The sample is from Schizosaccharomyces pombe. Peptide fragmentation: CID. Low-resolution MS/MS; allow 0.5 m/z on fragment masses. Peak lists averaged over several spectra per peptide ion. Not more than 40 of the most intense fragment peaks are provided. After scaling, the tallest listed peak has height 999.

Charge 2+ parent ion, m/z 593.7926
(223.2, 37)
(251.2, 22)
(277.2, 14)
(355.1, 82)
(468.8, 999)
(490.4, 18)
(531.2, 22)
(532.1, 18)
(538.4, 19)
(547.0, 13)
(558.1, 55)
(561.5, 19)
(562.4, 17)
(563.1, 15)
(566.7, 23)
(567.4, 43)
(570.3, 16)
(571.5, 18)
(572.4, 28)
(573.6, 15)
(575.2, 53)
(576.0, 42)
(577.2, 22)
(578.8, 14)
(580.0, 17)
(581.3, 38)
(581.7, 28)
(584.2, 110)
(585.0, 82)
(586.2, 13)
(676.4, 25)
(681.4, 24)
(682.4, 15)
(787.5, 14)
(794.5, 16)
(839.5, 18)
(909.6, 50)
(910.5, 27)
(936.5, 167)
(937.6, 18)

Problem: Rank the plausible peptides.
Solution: SYPYDAPVFK
Certainty: 99%

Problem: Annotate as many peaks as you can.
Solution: a2 (223.2), b2 (251.2), y8++ (468.8), y6 (676.4), y8 (936.5), y8 M+1 (937.6)

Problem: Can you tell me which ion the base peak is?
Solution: Peak m/z 468.8 -> y8++: the last 8 residues (PYDAPVFK), charge 2+.

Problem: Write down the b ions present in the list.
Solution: b2.

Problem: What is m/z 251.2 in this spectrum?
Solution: The signal at m/z 251.2 is annotated b2: the first 2 residues (SY), charge 1+.